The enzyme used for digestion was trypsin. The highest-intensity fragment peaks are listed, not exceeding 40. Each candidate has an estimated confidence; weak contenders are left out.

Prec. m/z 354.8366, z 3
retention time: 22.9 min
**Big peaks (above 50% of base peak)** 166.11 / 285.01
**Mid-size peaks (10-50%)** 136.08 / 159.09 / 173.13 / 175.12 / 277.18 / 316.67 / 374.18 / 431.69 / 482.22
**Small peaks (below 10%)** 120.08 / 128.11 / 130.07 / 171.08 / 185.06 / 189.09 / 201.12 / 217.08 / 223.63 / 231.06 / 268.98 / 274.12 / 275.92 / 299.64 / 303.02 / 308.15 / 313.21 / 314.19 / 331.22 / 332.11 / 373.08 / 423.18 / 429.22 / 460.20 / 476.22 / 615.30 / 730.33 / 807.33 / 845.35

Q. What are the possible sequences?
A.
#1 VTDDWDRR (prob. 0.99)

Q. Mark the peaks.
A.
- Imm-W, 159.09
- y_2²⁺, 166.11
- a_2, 173.13
- y_1, 175.12
- internal TD-CO, 189.09
- b_2, 201.12
- internal TD, 217.08
- y_3²⁺, 223.63
- internal DD, 231.06
- y_4-NH3²⁺, 308.15
- y_2-H2O, 313.21
- y_2-NH3, 314.19
- y_4²⁺, 316.67
- y_2, 331.22
- internal TDD, 332.11
- y_5²⁺, 374.18
- y_6-NH3²⁺, 423.18
- y_3-NH3, 429.22
- y_6²⁺, 431.69
- y_7²⁺, 482.22
- y_4-NH3, 615.30
- y_5-NH3, 730.33
- y_6-NH3, 845.35

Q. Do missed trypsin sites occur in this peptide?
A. 1, on the C-terminal side of R7.

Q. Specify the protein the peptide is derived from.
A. Dynein axonemal heavy chain 2 (PTSG_02320, F2U1V3, Salpingoeca rosetta), residues 4347 to 4354 (other genes whose proteins hold it: 4).

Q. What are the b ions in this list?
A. b2.

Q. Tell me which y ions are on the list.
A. y1, y2, y3, y4, y5, y6 and y7.